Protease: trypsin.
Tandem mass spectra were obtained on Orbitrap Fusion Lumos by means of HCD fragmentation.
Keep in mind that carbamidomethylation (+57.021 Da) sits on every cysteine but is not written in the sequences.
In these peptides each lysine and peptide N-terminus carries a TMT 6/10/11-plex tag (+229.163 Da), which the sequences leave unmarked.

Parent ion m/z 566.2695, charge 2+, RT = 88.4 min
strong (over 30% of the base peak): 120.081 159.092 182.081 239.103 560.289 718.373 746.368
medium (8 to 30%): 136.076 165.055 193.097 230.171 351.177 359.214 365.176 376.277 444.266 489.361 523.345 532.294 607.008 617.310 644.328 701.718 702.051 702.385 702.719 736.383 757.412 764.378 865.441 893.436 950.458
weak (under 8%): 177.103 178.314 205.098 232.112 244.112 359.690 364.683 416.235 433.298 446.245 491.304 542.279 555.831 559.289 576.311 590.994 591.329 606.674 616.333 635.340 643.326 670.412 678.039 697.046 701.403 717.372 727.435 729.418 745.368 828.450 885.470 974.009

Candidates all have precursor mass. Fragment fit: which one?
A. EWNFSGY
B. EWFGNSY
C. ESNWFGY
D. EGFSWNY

Answer: C

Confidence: high, 98%
Labelled peaks: 120.081 -> immonium F; 136.076 -> immonium Y; 159.092 -> immonium W; 177.103 -> int(FG-CO); 182.081 -> y1; 205.098 -> int(FG); 230.171 -> whole tag; 239.103 -> y2; 359.214 -> b1; 446.245 -> b2; 532.294 -> a3; 542.279 -> b3-H2O; 560.289 -> b3; 718.373 -> a4; 746.368 -> b4; 865.441 -> a5; 893.436 -> b5; 950.458 -> b6